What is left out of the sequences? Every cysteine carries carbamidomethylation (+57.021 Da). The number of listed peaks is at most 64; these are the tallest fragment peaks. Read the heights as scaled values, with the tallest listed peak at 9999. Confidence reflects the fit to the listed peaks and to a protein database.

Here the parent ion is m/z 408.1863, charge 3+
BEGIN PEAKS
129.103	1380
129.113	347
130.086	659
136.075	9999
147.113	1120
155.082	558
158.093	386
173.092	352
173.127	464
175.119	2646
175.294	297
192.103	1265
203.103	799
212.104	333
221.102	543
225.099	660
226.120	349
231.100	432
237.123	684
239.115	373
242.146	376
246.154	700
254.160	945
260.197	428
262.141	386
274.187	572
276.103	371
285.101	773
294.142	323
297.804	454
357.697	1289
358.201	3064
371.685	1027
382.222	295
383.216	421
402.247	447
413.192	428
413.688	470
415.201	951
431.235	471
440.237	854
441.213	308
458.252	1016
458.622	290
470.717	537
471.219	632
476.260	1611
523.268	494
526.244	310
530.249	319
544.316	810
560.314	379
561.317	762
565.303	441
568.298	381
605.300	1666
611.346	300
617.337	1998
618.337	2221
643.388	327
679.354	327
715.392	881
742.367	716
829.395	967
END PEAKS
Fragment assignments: 175.119 = y1 +R; 274.187 = y2 +V; 476.260 = y3 +W[Oxidation]; 605.300 = y4 +E; 742.367 = y5 +H; 371.685 = y5²⁺; 829.395 = y6 +S; 415.201 = y6²⁺; 530.249 = y8²⁺ +TE; 158.093 = y1-NH3; 458.252 = y3-H2O; 470.717 = y7-H2O²⁺; 237.123 = a2; 129.113 = immonium R; 136.075 = immonium Y; 471.219 = y7-H2O²⁺ isotope
Proposed peptide: YTESHEW[Oxidation]VR
P(correct): 90%
Runners-up: none
Modified residues: oxidation on W7 | Elemental formula: C54H75N15O18 | Precursor error: -3.6 ppm | Bond coverage: 7 of 8 | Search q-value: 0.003 | Protein: Glycine cleavage system H protein (gcvH, Q1LHM3) | Neutral mass: 1221.537 Da | Order not shown by the fragments: T2-E3

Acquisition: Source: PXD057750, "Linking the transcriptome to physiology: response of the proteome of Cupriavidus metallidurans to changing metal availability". The origin of the sample is Cupriavidus metallidurans CH34. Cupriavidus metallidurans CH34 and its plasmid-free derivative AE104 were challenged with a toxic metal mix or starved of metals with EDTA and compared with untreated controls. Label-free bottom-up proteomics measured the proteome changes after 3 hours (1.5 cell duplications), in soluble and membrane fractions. Sample conditions: medium: Tris-buffered mineral salt medium with sodium gluconate. The digestion used trypsin. Instrument and fragmentation method: Orbitrap Exploris 480, HCD.